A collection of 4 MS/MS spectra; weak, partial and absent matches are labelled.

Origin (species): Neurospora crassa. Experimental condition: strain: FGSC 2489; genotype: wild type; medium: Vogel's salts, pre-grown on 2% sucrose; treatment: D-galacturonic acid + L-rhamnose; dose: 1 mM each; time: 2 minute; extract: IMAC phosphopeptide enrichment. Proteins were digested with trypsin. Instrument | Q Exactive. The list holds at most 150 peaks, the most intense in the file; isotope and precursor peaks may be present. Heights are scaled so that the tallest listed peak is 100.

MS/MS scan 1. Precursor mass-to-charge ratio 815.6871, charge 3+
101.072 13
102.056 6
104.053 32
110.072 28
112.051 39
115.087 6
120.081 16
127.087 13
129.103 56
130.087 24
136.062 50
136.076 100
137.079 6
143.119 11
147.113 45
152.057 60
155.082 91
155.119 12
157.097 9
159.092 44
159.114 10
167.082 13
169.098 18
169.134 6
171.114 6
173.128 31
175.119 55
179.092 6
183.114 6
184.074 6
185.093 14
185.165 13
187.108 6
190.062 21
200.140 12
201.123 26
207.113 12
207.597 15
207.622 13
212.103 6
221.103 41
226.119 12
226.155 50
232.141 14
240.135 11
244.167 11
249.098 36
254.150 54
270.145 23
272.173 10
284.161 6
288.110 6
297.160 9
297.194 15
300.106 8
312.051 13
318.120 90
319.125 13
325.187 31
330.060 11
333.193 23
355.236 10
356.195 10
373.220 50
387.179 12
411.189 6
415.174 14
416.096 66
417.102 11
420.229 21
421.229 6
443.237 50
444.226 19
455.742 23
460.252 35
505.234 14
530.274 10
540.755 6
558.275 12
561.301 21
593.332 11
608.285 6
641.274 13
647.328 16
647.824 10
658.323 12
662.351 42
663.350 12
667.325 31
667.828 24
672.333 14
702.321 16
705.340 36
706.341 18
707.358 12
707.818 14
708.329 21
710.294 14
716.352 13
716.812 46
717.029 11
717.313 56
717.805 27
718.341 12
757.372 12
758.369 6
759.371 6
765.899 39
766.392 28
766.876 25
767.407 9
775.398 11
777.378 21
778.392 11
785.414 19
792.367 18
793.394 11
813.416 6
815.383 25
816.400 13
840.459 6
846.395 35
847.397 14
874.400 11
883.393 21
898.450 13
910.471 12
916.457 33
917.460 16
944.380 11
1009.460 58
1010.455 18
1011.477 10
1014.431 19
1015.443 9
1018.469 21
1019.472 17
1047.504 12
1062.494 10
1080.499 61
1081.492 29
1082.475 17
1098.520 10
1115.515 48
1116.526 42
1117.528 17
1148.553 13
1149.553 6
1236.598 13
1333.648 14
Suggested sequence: KASTT(+79.97)ISGGMPGVAYS(+79.97)DTTSPTR
ID confidence: very weak
Runners-up: KASTTIS(+79.97)GGMPGVAYS(+79.97)DTTSPTR (very weak); KAS(+79.97)TTISGGMPGVAYS(+79.97)DTTSPTR (very weak); KAST(+79.97)TISGGMPGVAYS(+79.97)DTTSPTR (very weak)
Annotation (top candidate): Imm-Y (136.08), y10-H3PO4 (1080.50), y9-H3PO4 (1009.46), y1 (175.12), int. PGV (254.15), y3 (373.22), y6 (662.35), y4 (460.25), y8-H3PO4 (846.40), b10-H3PO4 (916.46), Imm-M (104.05), int. PGVA (325.19), y13-H3PO4²⁺ (667.33), y13-H3PO4²⁺ iso1 (667.83), b3-NH3 (270.15), y5 (561.30), b9 (883.39), y7 (777.38), b9-H3PO4 (785.41), b10 (1014.43), y9-H3PO4 iso1 (1010.46), b10-H3PO4 iso1 (917.46), y8-H3PO4 iso1 (847.40), y13-H3PO4 (1333.65), y9-H3PO4²⁺ (505.23), y12-H3PO4 (1236.60), b2 (200.14), y6 iso1 (663.35), y8 (944.38), y3-NH3 (356.20), b10 iso1 (1015.44), Imm-Y iso1 (137.08), b2-NH3 (183.11), y10-H3PO4²⁺ (540.76)

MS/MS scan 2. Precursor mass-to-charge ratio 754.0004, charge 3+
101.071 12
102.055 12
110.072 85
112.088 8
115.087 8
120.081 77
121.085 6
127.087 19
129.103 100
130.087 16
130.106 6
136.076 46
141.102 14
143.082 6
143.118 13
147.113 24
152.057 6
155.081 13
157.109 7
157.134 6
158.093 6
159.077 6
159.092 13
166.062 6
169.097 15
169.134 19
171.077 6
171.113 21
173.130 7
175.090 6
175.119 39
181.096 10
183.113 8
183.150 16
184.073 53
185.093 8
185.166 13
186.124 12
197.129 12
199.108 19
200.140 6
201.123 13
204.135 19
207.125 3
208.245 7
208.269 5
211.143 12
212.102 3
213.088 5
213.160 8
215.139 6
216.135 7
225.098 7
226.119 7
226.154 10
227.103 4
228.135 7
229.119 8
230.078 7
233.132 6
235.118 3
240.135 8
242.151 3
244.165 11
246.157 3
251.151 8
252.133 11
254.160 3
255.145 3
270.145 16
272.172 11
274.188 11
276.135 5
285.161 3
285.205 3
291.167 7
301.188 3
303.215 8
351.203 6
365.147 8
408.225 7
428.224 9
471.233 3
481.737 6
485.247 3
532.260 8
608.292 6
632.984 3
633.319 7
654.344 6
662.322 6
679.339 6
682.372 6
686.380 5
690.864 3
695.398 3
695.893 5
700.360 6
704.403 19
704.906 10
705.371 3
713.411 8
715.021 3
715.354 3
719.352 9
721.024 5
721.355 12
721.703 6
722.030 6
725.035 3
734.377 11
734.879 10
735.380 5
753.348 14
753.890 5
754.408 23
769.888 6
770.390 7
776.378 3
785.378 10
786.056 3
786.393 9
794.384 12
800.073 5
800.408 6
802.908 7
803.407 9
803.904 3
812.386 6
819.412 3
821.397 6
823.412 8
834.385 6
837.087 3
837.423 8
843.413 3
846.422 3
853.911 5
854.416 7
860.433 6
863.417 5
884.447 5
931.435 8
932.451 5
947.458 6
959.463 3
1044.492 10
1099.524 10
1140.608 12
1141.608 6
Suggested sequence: TPAWHS(+79.97)GSRTPAPDSFGHGSK
ID confidence: weak
Runners-up: TPAWHSGSRT(+79.97)PAPDSFGHGSK (very weak); TPAWHSGS(+79.97)RTPAPDSFGHGSK (very weak)
Annotation (top candidate): y1-H2O (129.10), Imm-H (110.07), Imm-F (120.08), y1 (147.11), a2 (171.11), b2 (199.11), b3 (270.15), y1-NH3 (130.09), Imm-W (159.09), precursor-H3PO4³⁺ (721.36), b3-H2O (252.13), b2-H2O (181.10), y16-H3PO4²⁺ (785.38), y11 (1099.52), y4 (428.22), y7 (719.35), y9 (931.44), Imm-R-NH3 (112.09), b10-H3PO4²⁺ (532.26), y17-H3PO4²⁺ iso1 (854.42), y3 (291.17), y2-H2O (216.14), y1-H2O iso1 (130.11), Imm-F iso1 (121.09), b9-H3PO4²⁺ (481.74), y8 (834.39), y17-H3PO4²⁺ (853.91), y5 (485.25), a3 (242.15)

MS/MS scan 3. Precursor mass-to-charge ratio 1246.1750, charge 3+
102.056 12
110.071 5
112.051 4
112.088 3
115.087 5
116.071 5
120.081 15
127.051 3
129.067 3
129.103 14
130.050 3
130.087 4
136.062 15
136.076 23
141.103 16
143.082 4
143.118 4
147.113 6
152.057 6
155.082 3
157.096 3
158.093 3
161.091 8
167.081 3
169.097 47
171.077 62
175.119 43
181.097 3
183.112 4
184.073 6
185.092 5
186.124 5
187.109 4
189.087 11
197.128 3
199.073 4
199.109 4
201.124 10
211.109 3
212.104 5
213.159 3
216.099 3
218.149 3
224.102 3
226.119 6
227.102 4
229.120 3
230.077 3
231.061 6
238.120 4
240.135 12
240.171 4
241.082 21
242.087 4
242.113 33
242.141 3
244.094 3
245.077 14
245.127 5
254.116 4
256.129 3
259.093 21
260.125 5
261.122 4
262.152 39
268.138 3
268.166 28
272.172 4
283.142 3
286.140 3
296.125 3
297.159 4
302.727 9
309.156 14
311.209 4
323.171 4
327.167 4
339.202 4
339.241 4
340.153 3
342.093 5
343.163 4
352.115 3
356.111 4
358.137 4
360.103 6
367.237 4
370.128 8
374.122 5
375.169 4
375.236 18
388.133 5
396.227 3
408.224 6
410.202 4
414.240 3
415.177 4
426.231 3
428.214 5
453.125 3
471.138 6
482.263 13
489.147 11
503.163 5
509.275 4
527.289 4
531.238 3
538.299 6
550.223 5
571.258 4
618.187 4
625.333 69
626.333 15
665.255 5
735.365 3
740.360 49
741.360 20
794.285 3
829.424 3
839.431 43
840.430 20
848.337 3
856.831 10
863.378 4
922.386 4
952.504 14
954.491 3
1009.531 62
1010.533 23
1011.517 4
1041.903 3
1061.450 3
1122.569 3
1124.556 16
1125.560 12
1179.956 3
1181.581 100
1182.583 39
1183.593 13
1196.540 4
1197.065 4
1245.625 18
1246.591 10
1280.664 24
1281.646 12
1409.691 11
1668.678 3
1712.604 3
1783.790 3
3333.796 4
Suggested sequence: TSAPAVVDDHES(+79.97)EYEEDDEEEVGDGLVDSYISR
ID confidence: strong
Annotation: y11 (1181.58), y5 (625.33), y9 (1009.53), b2-H2O (171.08), y6 (740.36), int. AP (169.10), y1 (175.12), y7 (839.43), y11 iso1 (1182.58), y2 (262.15), b3-H2O (242.11), int. PAV (268.17), y12 (1280.66), y9 iso1 (1010.53), Imm-Y (136.08), int. EE (259.09), int. EE-H2O (241.08), y6 iso1 (741.36), y7 iso1 (840.43), y3 (375.24), y10 (1124.56), int. AP-CO (141.10), y5 iso1 (626.33), int. VG-CO (129.10), y8 (952.50), int. ED (245.08), int. PAVVD (482.26), y11 iso2 (1183.59), Imm-E (102.06), y10 iso1 (1125.56), int. APA (240.14), b2 (189.09), y13 (1409.69), int. EEDD (489.15), int. IS (201.12), a2 (161.09), int. EEE-H2O (370.13), int. DD (231.06), int. EDD (360.10), y4 (538.30), Imm-H (110.07), int. EED (374.12), int. EEE (388.13), b5 (428.21), int. DEEE (503.16), int. EDD-H2O (342.09), b3 (260.13), y2-NH3 (245.13), b6-H2O (509.28), int. EE-H2O iso1 (242.09), b5-H2O (410.20), int. SAP-H2O (238.12), b6 (527.29), int. EED-H2O (356.11), int. GDGL (343.16), int. PAVV (367.24), int. IS-H2O (183.11), int. APAV (339.20), int. SAPA (327.17), int. SAP (256.13), int. VG (157.10), int. EV-H2O (211.11), y1-NH3 (158.09), int. GDG (230.08), b21-H3PO4²⁺ (1179.96), int. LV (213.16), int. EV (229.12), int. EVG (286.14), Imm-R-NH3 (112.09)

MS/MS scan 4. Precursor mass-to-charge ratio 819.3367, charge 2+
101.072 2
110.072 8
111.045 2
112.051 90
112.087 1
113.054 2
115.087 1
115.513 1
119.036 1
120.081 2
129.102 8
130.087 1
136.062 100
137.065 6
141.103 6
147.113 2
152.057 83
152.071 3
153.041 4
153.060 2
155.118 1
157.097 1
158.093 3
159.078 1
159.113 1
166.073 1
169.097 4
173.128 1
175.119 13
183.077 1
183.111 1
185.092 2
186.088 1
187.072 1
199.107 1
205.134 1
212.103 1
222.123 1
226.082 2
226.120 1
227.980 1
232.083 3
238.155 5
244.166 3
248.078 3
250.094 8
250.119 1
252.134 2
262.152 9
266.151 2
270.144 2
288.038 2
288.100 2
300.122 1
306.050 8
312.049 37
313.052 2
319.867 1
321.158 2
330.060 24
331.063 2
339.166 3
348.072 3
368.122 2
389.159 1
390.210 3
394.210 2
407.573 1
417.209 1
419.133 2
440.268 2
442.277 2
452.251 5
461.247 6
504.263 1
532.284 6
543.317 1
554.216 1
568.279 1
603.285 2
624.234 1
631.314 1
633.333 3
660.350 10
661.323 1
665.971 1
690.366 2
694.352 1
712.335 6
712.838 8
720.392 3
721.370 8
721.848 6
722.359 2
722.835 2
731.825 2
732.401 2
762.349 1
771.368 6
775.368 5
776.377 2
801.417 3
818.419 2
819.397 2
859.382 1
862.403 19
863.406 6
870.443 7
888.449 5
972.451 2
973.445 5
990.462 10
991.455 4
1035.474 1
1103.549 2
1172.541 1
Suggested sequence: S(+79.97)VTS(+79.97)LQSDQAAQSR
ID confidence: strong
Annotation: y8 (862.40), y1 (175.12), y9 (990.46), y2 (262.15), y5 (532.28), y8 iso1 (863.41), y4 (461.25), y7 (775.37), b2-H3PO4 (169.10), y1-NH3 (158.09), y3 (390.21), y9-H2O (972.45), b3-H3PO4 (270.14), Imm-Q (101.07), y10 (1103.55), b3 (368.12), y7 iso1 (776.38), Imm-R-NH3 (112.09)